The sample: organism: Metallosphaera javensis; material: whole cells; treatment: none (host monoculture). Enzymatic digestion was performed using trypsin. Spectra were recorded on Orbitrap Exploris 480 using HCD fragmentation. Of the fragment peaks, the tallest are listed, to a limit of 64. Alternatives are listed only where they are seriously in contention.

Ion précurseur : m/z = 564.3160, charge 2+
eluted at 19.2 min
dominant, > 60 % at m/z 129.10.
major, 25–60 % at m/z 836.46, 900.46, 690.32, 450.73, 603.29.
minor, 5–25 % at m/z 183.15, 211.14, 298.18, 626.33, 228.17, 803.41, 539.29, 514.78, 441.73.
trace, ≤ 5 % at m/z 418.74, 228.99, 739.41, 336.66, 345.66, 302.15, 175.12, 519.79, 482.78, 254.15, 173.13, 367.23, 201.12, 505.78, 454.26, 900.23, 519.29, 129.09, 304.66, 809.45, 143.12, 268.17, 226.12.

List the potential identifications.
VKPLSPSPM[Oxidation]R
How sure: 0.99
Runners-up: none in contention

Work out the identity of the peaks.
173.13 -> internal LS-CO; 175.12 -> y1; 201.12 -> internal LS; 211.14 -> b2-NH3; 228.17 -> b2; 298.18 -> internal PLS; 302.15 -> y5^2; 336.66 -> y6-H2O^2; 345.66 -> y6^2; 418.74 -> y8-CH4SO^2; 441.73 -> y8-H2O^2; 450.73 -> y8^2; 482.78 -> y9-CH4SO^2; 505.78 -> y9-H2O^2; 514.78 -> y9^2; 539.29 -> y5-CH4SO; 603.29 -> y5; 626.33 -> y6-CH4SO; 690.32 -> y6; 739.41 -> y7-CH4SO; 803.41 -> y7; 836.46 -> y8-CH4SO; 900.46 -> y8

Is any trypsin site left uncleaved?
It has none.

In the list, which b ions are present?
b2.

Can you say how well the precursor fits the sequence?
Error +0.5 ppm vs. calculated m/z 564.3157.